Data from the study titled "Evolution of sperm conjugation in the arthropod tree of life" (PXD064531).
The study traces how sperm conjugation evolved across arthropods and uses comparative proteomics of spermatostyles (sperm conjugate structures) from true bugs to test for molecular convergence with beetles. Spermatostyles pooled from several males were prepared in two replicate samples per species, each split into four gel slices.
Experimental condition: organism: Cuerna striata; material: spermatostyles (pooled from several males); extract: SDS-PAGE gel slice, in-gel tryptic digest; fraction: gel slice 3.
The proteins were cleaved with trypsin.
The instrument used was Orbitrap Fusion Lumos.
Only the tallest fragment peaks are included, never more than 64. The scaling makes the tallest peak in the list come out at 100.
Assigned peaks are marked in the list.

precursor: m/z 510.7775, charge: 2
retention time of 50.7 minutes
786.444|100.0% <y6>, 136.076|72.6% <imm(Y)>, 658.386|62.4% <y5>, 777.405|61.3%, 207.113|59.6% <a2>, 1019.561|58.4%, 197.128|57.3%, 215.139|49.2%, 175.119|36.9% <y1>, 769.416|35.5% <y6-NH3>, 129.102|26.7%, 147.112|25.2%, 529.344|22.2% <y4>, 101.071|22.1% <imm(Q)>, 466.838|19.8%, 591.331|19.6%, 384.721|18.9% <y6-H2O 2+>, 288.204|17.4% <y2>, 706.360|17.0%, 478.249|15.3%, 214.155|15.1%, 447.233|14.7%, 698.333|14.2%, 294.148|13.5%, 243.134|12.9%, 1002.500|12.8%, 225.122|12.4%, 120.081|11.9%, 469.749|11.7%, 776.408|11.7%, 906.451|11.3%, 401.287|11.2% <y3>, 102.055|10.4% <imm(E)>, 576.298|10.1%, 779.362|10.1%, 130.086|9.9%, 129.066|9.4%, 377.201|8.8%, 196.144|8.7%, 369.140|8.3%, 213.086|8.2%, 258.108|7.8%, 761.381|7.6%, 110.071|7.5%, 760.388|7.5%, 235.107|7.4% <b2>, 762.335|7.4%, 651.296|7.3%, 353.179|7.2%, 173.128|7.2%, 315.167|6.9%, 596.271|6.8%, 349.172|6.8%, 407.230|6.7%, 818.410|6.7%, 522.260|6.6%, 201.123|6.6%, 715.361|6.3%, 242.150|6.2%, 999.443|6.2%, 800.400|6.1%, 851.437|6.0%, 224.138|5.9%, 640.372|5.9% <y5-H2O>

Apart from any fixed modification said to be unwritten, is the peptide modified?
Negative.

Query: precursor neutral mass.
By the relation M = (m/z − 1.00728) × 2, M is 1019.540 Da.

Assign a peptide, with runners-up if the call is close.
AYQEQLIR (99%)

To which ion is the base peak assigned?
For m/z 786.444, the assignment is y6: the last 6 residues (QEQLIR), charge 1+.

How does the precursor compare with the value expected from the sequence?
The m/z calculates to 510.7773, so the error is +0.4 ppm.

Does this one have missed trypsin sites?
Missed sites: 0.